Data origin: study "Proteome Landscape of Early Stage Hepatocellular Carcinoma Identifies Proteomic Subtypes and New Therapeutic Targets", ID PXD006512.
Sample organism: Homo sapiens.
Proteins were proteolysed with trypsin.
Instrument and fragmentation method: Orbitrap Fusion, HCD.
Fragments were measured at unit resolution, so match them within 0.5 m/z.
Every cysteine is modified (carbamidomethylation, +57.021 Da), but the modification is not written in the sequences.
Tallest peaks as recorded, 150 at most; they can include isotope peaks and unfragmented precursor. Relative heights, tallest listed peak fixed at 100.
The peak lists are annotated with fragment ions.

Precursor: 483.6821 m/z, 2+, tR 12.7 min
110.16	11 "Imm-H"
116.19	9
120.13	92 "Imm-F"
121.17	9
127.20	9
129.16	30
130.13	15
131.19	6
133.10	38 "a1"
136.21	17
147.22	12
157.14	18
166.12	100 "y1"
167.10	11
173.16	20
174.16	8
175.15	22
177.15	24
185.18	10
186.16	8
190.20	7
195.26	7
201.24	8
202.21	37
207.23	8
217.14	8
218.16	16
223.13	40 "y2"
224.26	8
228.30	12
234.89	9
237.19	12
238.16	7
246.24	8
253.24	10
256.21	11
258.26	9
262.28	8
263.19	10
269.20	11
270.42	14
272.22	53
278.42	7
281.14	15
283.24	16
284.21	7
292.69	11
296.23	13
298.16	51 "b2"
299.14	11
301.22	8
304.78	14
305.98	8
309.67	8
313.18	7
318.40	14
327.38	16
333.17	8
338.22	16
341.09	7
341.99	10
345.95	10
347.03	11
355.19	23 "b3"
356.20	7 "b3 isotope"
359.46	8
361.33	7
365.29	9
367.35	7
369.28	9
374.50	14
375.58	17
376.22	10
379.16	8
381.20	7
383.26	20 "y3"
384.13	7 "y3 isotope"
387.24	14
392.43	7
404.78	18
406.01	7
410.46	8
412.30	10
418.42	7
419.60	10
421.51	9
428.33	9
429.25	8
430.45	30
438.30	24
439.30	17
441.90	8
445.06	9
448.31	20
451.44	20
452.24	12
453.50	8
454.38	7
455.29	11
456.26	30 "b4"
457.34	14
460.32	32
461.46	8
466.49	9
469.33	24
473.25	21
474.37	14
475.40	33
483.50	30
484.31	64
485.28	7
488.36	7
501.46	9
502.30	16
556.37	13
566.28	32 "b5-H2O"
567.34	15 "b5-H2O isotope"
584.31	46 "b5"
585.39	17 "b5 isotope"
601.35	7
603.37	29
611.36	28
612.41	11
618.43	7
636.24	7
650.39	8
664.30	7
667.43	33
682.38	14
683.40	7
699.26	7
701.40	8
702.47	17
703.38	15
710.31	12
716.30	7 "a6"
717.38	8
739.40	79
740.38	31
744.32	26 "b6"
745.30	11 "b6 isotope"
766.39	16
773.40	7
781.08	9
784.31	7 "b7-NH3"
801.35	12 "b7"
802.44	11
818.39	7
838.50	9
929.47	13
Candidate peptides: {"CHGTQCGF": "confident"}
Calculated mass: 965.3484 Da | Protein: Aldehyde oxidase (AOX1, Q06278) | Protein positions: 109-116 | Stretches of unproven order: C1-H2